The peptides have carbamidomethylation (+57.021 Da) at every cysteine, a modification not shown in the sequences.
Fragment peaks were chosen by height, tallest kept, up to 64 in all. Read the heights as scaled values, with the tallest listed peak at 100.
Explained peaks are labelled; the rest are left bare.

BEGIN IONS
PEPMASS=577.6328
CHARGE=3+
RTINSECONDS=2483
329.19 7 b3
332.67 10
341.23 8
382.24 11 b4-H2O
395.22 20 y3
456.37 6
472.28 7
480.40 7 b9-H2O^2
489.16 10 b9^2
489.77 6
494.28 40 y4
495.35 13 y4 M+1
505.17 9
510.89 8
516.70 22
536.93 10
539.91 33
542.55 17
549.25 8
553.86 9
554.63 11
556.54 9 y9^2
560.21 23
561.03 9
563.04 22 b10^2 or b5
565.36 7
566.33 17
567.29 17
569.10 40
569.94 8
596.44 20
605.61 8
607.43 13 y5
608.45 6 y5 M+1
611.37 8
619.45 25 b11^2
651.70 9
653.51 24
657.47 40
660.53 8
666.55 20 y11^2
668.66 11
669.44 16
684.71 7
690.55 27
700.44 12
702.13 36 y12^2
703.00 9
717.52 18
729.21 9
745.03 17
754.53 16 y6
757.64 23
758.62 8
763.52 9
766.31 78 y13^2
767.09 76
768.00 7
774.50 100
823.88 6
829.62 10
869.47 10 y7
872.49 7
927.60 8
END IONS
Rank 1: AKEAYGNKDFIVGYR [0.99]
Cleavages seen: 9 of 14; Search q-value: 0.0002; Source protein: NADH-dependent flavin oxidoreductase (NWMN_0826, A0A0H3KBS1); Species: Staphylococcus aureus; Order taken from the database: A1-K2, Y5-G6, N7-K8, G13-R15

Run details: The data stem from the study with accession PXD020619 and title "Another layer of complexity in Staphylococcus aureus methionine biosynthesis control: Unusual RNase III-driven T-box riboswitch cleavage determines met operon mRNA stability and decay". Species: Staphylococcus aureus subsp. aureus str. Newman. Conditions of this sample: strain: Newman; material: cells; medium: chemically defined medium without methionine; treatment: methionine addition after methionine deprivation; dose: 10 mM methionine; time: 60 min after methionine addition; method: Orbitrap Elite, label-free. Proteins were digested with trypsin. Fragmented by CID. Fragment masses are of low resolution, good to about 0.5 m/z.